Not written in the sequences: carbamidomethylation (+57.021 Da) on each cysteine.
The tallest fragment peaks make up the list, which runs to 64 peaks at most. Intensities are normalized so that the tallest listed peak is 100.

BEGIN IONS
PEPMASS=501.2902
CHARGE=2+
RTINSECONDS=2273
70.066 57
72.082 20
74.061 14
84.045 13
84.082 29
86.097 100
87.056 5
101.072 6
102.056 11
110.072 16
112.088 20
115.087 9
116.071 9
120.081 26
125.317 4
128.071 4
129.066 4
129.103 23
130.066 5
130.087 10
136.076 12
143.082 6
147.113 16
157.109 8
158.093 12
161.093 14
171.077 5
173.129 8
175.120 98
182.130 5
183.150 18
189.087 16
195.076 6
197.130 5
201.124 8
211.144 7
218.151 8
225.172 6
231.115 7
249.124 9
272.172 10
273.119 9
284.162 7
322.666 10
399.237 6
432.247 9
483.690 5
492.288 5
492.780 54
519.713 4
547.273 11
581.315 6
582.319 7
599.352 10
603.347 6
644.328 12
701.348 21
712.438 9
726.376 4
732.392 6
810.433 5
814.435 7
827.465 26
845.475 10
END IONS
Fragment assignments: y1 (175.120); y5 (603.347); y6 (732.392); y7 (845.475); b3 (399.237); b5 (599.352); b6 (712.438); b7 (827.465); y1-H2O (157.109); y1-NH3 (158.093); y2-NH3 (273.119); b7-NH3 (810.433); precursor-H2O 2+ (492.288); precursor-NH3 2+ (492.780); immonium E-H2O (84.045); immonium L/I (86.097); immonium E (102.056); immonium R-NH3 (112.088)
Candidate sequences:
1. RIESLIDR	confident
Molecular formula: C42H76N14O14
Theoretical neutral mass: 1000.5665 Da
Matched intensity: 44%

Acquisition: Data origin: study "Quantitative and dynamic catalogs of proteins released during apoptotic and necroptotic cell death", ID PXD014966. Source species: Homo sapiens. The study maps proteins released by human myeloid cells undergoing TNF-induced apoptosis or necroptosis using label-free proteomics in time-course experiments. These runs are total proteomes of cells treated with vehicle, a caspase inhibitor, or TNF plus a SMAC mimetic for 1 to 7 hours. Sample conditions: time: 7 h; method: label-free. The protein sample was treated with trypsin for digestion. How were the ions fragmented? By HCD.